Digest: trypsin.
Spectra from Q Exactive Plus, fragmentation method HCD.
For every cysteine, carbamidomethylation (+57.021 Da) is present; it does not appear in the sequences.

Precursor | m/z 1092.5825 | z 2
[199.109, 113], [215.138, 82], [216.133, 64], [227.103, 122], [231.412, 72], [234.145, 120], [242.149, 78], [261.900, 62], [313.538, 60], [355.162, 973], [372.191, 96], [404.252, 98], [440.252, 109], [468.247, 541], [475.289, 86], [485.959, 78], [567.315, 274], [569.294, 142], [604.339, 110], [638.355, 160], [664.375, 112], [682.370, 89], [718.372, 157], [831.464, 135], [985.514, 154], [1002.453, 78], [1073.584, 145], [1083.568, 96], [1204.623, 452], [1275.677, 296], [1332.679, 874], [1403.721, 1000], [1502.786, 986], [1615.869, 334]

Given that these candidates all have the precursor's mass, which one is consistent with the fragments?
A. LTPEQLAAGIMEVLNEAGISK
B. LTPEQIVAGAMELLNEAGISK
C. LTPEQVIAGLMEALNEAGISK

Answer: B
Count the b and y ions that match: 12 for A, 17 for B and 13 for C.

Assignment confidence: 99%
Matched peaks: 199.109 int(TP), 215.138 b2, 216.133 y2-H2O, 227.103 int(PE), 234.145 y2, 242.149 int(QI), 355.162 int(PEQ), 404.252 y4, 468.247 int(PEQI), 475.289 y5, 567.315 int(PEQIV), 569.294 b5, 604.339 y6, 638.355 int(PEQIVA), 664.375 b6-H2O, 682.370 b6, 718.372 y7, 831.464 y8, 985.514 y19++, 1073.584 y10, 1083.568 precursor-H2O++, 1204.623 y11, 1275.677 y12, 1332.679 y13, 1403.721 y14, 1502.786 y15, 1615.869 y16